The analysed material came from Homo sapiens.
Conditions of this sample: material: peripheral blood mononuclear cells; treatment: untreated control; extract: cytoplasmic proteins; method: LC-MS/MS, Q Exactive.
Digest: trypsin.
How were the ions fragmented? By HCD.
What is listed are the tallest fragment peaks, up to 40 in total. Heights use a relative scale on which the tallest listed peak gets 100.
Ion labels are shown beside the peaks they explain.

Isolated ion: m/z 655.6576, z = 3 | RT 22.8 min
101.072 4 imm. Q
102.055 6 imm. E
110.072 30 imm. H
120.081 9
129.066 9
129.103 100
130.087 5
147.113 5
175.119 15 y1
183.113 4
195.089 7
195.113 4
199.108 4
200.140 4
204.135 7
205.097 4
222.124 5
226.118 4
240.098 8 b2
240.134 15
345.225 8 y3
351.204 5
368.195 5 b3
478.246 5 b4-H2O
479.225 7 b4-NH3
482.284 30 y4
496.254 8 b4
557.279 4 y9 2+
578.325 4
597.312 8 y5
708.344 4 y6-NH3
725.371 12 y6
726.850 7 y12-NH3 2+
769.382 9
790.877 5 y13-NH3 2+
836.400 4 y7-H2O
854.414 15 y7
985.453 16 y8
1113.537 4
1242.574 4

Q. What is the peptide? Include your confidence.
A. (-17.03)-QQKQQVEKMEQDHAVR (high)

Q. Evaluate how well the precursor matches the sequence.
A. Calculated m/z 655.6584 implies an error of -1.2 ppm.

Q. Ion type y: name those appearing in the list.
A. y1, y3, y4, y5, y6, y7, y8 and y9.

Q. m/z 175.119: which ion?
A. The ion observed at m/z 175.119 is y1. It represents the last residue (R), charge 1+.